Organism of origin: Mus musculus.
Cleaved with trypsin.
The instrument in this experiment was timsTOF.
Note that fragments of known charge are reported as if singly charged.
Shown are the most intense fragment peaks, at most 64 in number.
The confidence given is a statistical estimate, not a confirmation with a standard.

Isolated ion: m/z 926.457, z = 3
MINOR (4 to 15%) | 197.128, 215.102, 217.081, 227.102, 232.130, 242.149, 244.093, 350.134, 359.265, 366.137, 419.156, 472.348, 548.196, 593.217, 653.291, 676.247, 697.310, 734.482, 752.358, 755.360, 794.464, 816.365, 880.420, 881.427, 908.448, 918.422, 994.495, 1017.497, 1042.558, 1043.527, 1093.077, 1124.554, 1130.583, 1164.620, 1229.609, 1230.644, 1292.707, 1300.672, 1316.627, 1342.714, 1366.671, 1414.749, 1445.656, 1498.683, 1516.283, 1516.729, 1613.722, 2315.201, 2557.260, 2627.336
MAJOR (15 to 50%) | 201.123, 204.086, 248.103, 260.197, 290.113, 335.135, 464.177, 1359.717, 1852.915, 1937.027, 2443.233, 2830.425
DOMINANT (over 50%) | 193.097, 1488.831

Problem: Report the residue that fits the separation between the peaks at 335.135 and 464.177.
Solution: The gap amounts to 129.042; the matching residue is glutamate (E) at residue mass 129.043.

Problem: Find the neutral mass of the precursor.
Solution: With 1.00728 as the proton mass, (m/z − 1.00728) × 3 = 2776.349 Da.

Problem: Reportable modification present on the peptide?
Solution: Yes, the peptide carries carbamidomethylation on the N-terminus.

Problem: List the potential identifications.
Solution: (cam)-YNEETFGYEVPVKEEGDYVLVLK
Est. probability: 85%
Competing matches: -

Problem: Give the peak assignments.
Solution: a1 (193.097), internal VP (197.128), internal NE (244.093), y2 (260.197), b2 (335.135), internal GYE (350.134), y3 (359.265), b3 (464.177), y4 (472.348), b4 (593.217), y6 (734.482), y14^2 (794.464), y18^2 (1042.558), y19^2 (1093.077), y10 (1164.620), y11 (1292.707), y13 (1488.831), y17 (1937.027), y21 (2443.233), y22 (2557.260)

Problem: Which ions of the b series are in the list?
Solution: b2, b3 and b4.

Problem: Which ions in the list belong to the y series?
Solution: y2, y3, y4, y6, y10, y11, y13, y14, y17, y18, y19, y21 and y22.